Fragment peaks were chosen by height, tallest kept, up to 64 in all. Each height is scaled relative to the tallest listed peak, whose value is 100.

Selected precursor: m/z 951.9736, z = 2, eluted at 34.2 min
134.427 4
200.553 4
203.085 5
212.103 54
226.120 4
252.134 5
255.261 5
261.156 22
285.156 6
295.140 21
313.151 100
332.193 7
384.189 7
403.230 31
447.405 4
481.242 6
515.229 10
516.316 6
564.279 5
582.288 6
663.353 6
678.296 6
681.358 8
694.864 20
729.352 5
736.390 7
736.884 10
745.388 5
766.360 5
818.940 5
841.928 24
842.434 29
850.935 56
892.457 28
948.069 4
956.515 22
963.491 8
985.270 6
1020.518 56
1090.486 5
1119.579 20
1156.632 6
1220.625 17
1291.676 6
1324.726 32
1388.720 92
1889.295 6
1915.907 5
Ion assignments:
  261.156 y2
  332.193 y3
  403.230 y4
  516.316 y5
  892.457 y9
  963.491 y10
  1020.518 y11
  1119.579 y12
  1220.625 y13
  1291.676 y14
  1388.720 y15
  694.864 y15(2+)
  745.388 y16(2+)
  850.935 y18(2+)
  203.085 b2
  515.229 b5
  956.515 y11-64
  1156.632 y13-64
  1324.726 y15-64
  818.940 y18-64(2+)
  841.928 y18-18(2+)
  766.360 b8-18
  212.103 internal PN
  285.156 internal VGAG
  295.140 internal PNT-18
  313.151 internal PNT
  384.189 internal NTPA
  481.242 internal PNTPA
  582.288 internal PNTPAT
  842.434 y18-18(2+) M+1
Plausible peptides:
1. AMPNTPATVGAGM[Oxidation]TAIAANK (prob. 99%)
Elemental formula: C79H135N23O27S2; Precursor mass error: -0.7 ppm; Intensity explained: 88%; Bonds covered: 13 of 19; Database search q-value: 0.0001; Protein match: Pyrroline-5-carboxylate reductase (proC, P74572); Residues: 116-135; Organism: Synechocystis sp.; Order not fixed by the main ion series: A1-M2, P3-N4, G12-A15, N19-K20

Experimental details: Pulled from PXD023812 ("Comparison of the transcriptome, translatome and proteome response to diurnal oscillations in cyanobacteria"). Sample source (organism): Synechocystis sp. PCC 6803 substr. GT-I. Sample details: strain: PCC 6803 substrain GT-I; material: cells; medium: BG-11; setting: turbidostat photobioreactor, artificial day-night light regime, 7% CO2. Proteolytic enzyme: trypsin. The instrument was Q Exactive HF, and the fragmentation method was HCD.